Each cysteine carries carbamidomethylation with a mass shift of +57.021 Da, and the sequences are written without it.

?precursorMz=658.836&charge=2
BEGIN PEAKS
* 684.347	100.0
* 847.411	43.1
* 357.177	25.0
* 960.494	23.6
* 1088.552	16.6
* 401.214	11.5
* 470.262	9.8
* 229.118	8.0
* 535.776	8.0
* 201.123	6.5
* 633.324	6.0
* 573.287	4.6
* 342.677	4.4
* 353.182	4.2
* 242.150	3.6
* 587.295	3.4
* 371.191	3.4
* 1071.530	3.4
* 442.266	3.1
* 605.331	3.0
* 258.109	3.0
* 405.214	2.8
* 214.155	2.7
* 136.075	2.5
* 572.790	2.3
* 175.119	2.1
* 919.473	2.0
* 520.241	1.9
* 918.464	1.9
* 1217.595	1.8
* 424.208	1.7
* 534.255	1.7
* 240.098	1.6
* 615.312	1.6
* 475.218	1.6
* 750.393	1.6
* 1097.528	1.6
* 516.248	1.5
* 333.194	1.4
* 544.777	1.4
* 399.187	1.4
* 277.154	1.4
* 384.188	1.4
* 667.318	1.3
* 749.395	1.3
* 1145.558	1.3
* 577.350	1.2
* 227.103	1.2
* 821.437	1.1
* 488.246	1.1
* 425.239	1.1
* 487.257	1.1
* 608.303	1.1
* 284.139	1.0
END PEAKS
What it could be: {"VEQLYPWPER": "99%"}
Modifications: none
Theoretical neutral mass: 1315.6561 Da
Matched intensity: 91%
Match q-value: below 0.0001
Protein: Multifunctional 2-oxoglutarate metabolism enzyme (kgd, A0A0D8FS52)
Position in protein: 1199-1208
Measured neutral mass: 1315.657 Da
Residues the ladder does not order: P8-E9
Fragment matches: 175.119 is y1, 401.214 is y3, 587.295 is y4, 684.347 is y5, 342.677 is y5++, 847.411 is y6, 424.208 is y6++, 960.494 is y7, 1088.552 is y8, 544.777 is y8++, 1217.595 is y9, 229.118 is b2, 357.177 is b3, 470.262 is b4, 633.324 is b5, 384.188 is y3-NH3, 667.318 is y5-NH3, 1071.530 is y8-NH3, 535.776 is y8-H2O++, 615.312 is b5-H2O, 201.123 is a2, 442.266 is a4, 605.331 is a5, 214.155 is int(QL-CO), 227.103 is int(PE), 240.098 is int(EQ-H2O), 242.150 is int(QL), 258.109 is int(EQ), 277.154 is int(LY), 284.139 is int(PW), 353.182 is int(EQL-H2O), 371.191 is int(EQL), 405.214 is int(QLY), 534.255 is int(EQLY), 136.075 is imm. Y

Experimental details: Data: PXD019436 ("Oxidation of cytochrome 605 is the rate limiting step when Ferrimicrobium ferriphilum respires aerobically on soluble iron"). This one is from Ferrimicrobium acidiphilum DSM 19497. Proteolytic enzyme: trypsin. Acquisition details: instrument Orbitrap Fusion, fragmentation HCD.